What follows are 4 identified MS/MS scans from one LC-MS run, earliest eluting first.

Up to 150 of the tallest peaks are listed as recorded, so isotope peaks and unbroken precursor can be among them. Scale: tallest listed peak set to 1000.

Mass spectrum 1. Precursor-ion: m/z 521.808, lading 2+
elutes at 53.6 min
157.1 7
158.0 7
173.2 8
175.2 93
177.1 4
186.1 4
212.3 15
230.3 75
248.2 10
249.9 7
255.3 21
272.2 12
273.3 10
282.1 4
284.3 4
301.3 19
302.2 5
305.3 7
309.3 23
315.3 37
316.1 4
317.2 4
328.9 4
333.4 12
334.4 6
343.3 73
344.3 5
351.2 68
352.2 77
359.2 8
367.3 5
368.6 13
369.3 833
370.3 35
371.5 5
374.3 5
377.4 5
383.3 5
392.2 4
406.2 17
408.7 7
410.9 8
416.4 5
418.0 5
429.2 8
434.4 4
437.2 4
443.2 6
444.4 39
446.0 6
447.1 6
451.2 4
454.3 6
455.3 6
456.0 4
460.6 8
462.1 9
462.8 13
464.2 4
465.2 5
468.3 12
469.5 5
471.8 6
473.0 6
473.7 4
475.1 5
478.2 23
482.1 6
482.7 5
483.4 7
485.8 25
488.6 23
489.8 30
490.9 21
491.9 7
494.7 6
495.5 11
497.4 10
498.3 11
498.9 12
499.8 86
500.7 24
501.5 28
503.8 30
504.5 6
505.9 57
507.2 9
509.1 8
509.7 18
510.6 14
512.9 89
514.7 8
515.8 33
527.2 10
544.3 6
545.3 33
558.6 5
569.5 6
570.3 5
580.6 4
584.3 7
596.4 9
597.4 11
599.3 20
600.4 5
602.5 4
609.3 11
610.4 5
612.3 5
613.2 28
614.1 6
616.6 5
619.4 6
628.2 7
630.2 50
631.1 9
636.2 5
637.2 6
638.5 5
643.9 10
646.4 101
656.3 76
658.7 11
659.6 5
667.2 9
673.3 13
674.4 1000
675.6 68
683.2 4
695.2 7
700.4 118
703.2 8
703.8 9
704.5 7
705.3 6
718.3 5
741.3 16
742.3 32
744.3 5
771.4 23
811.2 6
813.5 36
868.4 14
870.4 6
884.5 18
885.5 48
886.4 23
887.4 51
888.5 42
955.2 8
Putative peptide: (tmt)-ITTEPPR
Conf.: 99%
Taxon: Paratrimastix pyriformis
Fragment assignments: {"175.2": "y1", "255.3": "y2-NH3", "315.3": "a1", "343.3": "b1", "352.2": "y3-NH3", "369.3": "y3", "370.3": "y3 13C", "444.4": "b2", "512.9": "precursor-H2O++", "545.3": "b3", "599.3": "y5", "600.4": "y5 13C", "646.4": "a4", "674.4": "b4", "675.6": "b4 13C", "700.4": "y6", "771.4": "b5"}

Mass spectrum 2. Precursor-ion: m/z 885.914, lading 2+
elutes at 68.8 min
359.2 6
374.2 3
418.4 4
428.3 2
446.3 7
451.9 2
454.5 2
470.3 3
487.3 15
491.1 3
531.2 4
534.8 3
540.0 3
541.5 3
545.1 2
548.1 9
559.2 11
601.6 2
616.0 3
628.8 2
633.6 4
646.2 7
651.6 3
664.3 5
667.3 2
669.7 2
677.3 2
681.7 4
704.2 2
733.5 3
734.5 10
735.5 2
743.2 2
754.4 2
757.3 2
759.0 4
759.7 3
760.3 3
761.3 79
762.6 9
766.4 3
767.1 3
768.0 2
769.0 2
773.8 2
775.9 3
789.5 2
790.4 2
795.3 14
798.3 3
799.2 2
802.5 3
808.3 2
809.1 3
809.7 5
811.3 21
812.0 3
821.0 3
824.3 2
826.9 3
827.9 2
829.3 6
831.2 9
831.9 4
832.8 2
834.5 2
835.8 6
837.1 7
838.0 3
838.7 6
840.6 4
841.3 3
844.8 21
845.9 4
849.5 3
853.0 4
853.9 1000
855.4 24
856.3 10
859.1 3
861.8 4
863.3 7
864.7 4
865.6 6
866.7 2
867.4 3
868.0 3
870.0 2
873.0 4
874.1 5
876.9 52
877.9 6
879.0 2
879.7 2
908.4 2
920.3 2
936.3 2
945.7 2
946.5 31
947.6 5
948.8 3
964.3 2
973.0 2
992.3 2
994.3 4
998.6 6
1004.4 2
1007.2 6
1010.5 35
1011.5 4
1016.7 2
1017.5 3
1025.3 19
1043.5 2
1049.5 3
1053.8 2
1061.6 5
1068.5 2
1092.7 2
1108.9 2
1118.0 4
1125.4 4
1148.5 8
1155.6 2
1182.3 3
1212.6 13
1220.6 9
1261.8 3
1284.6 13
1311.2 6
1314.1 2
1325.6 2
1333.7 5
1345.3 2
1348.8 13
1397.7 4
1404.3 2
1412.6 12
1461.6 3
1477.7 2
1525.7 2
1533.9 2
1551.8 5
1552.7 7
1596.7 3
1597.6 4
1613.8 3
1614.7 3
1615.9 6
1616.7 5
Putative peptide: (tmt)-ESLSDM(ox)C(cam)SELQAR
Conf.: 90%
Taxon: Paratrimastix pyriformis
Fragment assignments: {"761.3": "b5", "876.9": "precursor-H2O++", "1010.5": "y8", "1011.5": "y8 13C"}

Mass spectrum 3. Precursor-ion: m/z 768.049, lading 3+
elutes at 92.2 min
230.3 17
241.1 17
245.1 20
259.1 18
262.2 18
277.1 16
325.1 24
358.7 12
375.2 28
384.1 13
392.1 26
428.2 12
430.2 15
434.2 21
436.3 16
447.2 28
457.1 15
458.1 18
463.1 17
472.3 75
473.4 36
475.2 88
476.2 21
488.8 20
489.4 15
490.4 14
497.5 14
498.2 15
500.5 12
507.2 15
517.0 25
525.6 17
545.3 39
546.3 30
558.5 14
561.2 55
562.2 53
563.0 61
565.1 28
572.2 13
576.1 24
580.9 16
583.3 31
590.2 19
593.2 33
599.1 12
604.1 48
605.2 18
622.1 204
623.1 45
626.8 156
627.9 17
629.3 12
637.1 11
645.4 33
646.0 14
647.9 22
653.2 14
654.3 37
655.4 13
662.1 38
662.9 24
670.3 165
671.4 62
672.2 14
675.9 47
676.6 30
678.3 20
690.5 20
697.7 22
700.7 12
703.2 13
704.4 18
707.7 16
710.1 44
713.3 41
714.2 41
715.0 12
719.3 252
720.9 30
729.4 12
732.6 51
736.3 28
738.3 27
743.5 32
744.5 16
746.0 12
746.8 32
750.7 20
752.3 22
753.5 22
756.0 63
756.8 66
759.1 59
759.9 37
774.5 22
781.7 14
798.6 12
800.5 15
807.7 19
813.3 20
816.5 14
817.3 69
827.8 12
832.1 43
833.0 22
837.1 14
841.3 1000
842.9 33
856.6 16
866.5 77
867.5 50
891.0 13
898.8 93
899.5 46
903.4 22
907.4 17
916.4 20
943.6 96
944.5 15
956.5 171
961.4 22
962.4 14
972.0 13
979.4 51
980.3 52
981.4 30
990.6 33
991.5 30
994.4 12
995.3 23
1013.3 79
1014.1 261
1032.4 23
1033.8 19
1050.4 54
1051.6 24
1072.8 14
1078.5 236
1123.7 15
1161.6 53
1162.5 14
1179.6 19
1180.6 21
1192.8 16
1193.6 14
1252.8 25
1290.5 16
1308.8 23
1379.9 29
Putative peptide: (tmt)-EIPTPVQEEAK(tmt)DDDEE
Conf.: 99%
Taxon: Paratrimastix pyriformis
Fragment assignments: {"392.1": "y3", "472.3": "b2", "604.1": "y5-H2O", "605.2": "y5-H2O 13C", "622.1": "y5", "623.1": "y5 13C", "626.8": "b9++", "670.3": "b4", "671.4": "b4 13C", "719.3": "y10++", "841.3": "b11++", "866.5": "b6", "898.8": "b12++", "956.5": "b13++", "961.4": "y6-H2O", "962.4": "y6-H2O 13C", "979.4": "y6", "1050.4": "y7", "1051.6": "y7 13C", "1078.5": "b15++"}

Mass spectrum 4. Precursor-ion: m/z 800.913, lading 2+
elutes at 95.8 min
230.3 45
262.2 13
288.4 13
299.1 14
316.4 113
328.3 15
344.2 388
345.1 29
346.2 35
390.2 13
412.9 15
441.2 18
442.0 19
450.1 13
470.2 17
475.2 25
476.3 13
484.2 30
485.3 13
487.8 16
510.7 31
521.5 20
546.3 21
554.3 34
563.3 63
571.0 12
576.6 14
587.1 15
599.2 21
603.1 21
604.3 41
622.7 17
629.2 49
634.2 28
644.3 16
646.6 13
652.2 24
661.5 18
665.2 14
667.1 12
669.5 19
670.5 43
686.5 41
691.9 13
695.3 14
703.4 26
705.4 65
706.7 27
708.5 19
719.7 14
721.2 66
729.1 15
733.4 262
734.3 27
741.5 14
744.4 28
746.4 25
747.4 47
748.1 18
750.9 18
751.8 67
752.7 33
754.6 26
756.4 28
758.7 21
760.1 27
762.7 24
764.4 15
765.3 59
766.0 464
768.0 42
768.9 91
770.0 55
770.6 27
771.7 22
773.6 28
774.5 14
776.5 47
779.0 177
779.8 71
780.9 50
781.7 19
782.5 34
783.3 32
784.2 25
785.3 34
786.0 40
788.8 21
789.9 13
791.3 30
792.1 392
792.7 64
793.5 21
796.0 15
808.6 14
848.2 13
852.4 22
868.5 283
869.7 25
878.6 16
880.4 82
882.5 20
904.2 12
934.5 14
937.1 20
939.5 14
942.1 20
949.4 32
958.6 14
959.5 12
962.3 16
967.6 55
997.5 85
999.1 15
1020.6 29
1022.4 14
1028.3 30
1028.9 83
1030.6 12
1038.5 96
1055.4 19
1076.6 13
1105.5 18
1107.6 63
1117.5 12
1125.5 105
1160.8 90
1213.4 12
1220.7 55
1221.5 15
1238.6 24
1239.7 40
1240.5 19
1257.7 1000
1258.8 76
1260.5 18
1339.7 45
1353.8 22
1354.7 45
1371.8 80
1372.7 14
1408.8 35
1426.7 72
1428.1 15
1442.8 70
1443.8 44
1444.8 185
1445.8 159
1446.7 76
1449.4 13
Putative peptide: (tmt)-NPYEFSASLTSR
Conf.: 99%
Taxon: Paratrimastix pyriformis
Fragment assignments: {"316.4": "a1", "344.2": "b1", "346.2": "y3-NH3", "546.3": "y5-NH3", "563.3": "y5", "604.3": "b3", "703.4": "y7-H2O", "705.4": "a4", "733.4": "b4", "734.3": "b4 13C", "792.1": "precursor-H2O++", "852.4": "a5", "868.5": "y8", "880.4": "b5", "949.4": "b6-H2O", "967.6": "b6", "997.5": "y9", "1020.6": "b7-H2O", "1038.5": "b7", "1107.6": "b8-H2O", "1125.5": "b8", "1160.8": "y10", "1220.7": "b9-H2O", "1238.6": "b9", "1239.7": "y11-H2O", "1257.7": "y11", "1258.8": "y11 13C", "1339.7": "b10", "1426.7": "b11"}

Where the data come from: Material from Paratrimastix pyriformis was analysed. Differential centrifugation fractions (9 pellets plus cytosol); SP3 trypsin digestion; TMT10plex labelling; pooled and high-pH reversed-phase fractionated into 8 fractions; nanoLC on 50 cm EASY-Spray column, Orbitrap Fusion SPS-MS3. Sample conditions: material: cells; tmt channels: differential centrifugation subcellular fractions (LOPIT). The peptides come from proteins digested with trypsin. Spectra from Orbitrap Fusion, fragmentation method CID. Fragment masses are of low resolution, good to about 0.5 m/z.